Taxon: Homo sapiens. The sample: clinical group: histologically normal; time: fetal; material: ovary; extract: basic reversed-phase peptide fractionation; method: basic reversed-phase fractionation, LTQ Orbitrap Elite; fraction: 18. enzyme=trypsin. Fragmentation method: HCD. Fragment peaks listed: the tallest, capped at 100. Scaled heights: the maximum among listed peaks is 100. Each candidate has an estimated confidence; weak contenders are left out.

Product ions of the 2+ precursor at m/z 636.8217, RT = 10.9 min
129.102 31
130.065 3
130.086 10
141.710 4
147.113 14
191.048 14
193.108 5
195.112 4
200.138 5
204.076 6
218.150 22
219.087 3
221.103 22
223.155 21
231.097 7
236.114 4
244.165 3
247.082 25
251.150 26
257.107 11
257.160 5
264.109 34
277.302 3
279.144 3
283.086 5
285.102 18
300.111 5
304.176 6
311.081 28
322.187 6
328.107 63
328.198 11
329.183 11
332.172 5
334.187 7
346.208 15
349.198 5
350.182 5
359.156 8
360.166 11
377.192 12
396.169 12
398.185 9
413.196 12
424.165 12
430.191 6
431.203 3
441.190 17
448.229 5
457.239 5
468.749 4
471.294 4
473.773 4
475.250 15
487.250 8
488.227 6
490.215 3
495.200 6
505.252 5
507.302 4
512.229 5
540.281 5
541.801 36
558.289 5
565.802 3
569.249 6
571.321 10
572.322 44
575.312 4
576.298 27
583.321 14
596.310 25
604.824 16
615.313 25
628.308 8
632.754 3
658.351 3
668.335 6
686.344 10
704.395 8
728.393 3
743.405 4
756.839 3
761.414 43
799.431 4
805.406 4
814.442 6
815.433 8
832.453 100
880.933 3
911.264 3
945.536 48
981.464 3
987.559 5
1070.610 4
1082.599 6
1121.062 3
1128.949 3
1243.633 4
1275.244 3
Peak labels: y1 = 147.113 | y2 = 218.150 | y3 = 346.208 | y4 = 475.250 | y5 = 576.298 | y6 = 704.395 | y7 = 761.414 | y8 = 832.453 | y9 = 945.536 | y10 = 1082.599 | y10²⁺ = 541.801 | b1 = 191.048 | b2 = 328.107 | b3 = 441.190 | b4 = 512.229 | b5 = 569.249 | y1-H2O = 129.102 | y1-NH3 = 130.086 | y2-H2O = 200.138 | y3-H2O = 328.198 | y3-NH3 = 329.183 | y4-H2O = 457.239 | y5-H2O = 558.289 | y7-H2O = 743.405 | y8-H2O = 814.442 | y8-NH3 = 815.433 | b2-CH4SO = 264.109 | b3-CH4SO = 377.192 | b4-CH4SO = 448.229 | b5-CH4SO = 505.252 | a2 = 300.111 | a3 = 413.196 | p-CH4SO²⁺ = 604.824 | p-NH3²⁺ = 628.308 | internal HL-CO = 223.155 | internal TE = 231.097 | internal HL = 251.150 | internal AGK = 257.160 | internal HLA = 322.187 | internal TEQ = 359.156 | internal TEQA = 430.191 | internal KTEQ = 487.250
Ranked matches:
1. (carb)-M(ox)HLAGKTEQAK [0.99]
Mods: carbamylation on the N-terminus and oxidation on M1 | Precursor mass error: -0.3 ppm | Bonds covered: 10 of 10 | Precursor neutral mass: 1271.629 Da | Residues whose order the peaks leave open: none